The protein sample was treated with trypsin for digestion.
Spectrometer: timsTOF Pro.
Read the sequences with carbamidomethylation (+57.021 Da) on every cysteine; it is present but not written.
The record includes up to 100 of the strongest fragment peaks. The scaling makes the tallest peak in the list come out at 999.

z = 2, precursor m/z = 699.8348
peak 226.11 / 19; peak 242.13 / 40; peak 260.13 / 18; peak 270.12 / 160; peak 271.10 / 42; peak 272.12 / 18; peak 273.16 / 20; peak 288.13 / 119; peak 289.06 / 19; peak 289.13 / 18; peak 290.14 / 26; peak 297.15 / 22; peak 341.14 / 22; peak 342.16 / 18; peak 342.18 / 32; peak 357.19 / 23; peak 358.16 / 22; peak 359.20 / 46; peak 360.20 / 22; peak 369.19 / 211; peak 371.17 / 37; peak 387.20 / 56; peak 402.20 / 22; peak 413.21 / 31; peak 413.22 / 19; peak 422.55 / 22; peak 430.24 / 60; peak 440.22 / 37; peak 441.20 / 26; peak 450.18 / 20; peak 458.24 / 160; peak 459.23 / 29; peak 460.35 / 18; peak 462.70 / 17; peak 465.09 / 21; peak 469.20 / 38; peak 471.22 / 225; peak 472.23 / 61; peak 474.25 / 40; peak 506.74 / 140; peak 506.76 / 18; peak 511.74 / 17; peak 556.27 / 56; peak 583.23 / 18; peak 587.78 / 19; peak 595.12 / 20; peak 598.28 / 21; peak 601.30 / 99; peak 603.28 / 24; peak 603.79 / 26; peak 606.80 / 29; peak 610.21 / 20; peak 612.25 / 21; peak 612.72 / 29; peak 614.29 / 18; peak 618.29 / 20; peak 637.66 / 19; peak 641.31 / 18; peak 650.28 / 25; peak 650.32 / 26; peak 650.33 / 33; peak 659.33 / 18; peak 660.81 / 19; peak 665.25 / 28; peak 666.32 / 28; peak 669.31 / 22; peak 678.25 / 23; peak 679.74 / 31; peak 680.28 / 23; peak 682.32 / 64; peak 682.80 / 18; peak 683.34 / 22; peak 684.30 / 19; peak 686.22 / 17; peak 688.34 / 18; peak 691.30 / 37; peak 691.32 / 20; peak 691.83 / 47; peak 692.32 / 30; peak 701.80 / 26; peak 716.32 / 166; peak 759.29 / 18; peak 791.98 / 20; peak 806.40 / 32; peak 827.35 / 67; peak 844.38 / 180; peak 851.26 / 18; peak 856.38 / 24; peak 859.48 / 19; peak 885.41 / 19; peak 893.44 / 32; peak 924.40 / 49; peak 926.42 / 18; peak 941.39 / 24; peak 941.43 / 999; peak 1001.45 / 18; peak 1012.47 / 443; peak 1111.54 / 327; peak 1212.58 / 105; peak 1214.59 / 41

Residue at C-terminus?
Arginine, i.e. R.

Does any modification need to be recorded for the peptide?
No.

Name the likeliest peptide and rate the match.
WTVAPQDQNPSR
Reliability: 99%
Close rivals: none in contention

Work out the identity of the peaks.
- 260.13: a2+
- 270.12: b2-H2O+
- 288.13: b2+
- 297.15: internal-APQ
- 341.14: internal-PQD
- 342.18: y3-NH3+
- 359.20: y3+
- 369.19: b3-H2O+
- 387.20: b3+
- 430.24: a4+
- 440.22: b4-H2O+
- 458.24: b4+
- 469.20: internal-PQDQ
- 471.22: y8++
- 506.74: y9++
- 556.27: y10++
- 598.28: y11-NH3++
- 601.30: y5+
- 606.80: y11++
- 666.32: b6-NH3+
- 683.34: b6+
- 691.32: prec-NH3++
- 716.32: y6+
- 827.35: y7-NH3+
- 844.38: y7+
- 924.40: y8-NH3+
- 926.42: b8+
- 941.43: y8+
- 1012.47: y9+
- 1111.54: y10+
- 1212.58: y11+